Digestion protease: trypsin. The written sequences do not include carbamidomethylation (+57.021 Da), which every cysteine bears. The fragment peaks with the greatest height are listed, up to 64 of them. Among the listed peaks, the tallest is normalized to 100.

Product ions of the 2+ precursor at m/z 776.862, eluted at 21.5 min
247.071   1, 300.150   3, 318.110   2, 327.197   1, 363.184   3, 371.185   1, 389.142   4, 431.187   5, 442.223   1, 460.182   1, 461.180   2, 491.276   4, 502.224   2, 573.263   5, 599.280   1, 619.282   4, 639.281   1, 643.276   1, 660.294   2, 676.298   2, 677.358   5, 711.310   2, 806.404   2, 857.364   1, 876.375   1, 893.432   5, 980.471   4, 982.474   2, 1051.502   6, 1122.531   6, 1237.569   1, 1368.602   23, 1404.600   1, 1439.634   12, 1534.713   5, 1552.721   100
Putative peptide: IAMDAASSEWKSEK, 99%
Modifications: none | Formula: C66H105N17O24S | Calculated mass: 1551.7239 Da | Share of listed intensity explained: 90% | Backbone bonds with an ion: 12 of 13 | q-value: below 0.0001 | Observed mass: 1551.709 Da
Annotation: 247.071 int. MD; 318.110 int. AMD; 363.184 y3; 389.142 int. AMDA; 431.187 b4; 491.276 y4; 502.224 b5; 573.263 b6; 619.282 y11^2; 639.281 b12^2; 660.294 b7; 676.298 y12-NH3^2; 677.358 y5; 711.310 y13-H2O^2; 806.404 y6; 876.375 b9; 893.432 y7; 980.471 y8; 1051.502 y9; 1122.531 y10; 1237.569 y11; 1368.602 y12; 1439.634 y13; 1552.721 prec